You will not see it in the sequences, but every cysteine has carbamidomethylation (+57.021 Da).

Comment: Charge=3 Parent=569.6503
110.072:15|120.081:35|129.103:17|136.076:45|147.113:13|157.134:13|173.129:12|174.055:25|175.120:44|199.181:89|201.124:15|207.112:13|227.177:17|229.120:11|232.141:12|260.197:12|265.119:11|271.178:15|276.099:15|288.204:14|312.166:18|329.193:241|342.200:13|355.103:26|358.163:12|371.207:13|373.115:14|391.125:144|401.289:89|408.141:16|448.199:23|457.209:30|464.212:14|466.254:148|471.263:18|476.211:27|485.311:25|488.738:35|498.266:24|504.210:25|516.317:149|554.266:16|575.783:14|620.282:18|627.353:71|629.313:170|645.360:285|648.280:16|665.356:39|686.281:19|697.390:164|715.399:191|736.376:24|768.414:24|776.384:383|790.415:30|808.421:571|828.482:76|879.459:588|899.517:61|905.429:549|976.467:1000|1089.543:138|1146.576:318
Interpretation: KAVSELSIAYEDLLR
Estimated confidence: very high
PTMs: none | Chemical formula: C76H127N19O25 | Theoretical neutral mass: 1705.9251 Da | Mass error: +2.4 ppm | Bond coverage: 8 of 14 | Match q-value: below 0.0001 | Protein match: Cytoadherence-linked asexual protein (BN1205_013470, B6KQU6) | Position in protein: 1076-1090 | Taxon: Toxoplasma gondii | Residues the ladder does not order: K1-S7
Fragment assignments: y7 (879.459) | y6 (808.421) | y5 (645.360) | b7 (715.399) | b7-H2O (697.390) | y4 (516.317) | y3 (401.289) | b8 (828.482) | y5-H2O (627.353) | b9 (899.517) | Imm-Y (136.076) | y1 (175.120) | y6-H2O (790.415) | int(YED) (408.141) | y2-NH3 (271.178) | y2 (288.204) | int(EDL) (358.163)

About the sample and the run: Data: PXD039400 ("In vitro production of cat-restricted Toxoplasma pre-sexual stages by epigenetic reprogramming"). The study's record names Homo sapiens and Toxoplasma gondii RH. The protease used was trypsin. Spectrometer: Q Exactive HF.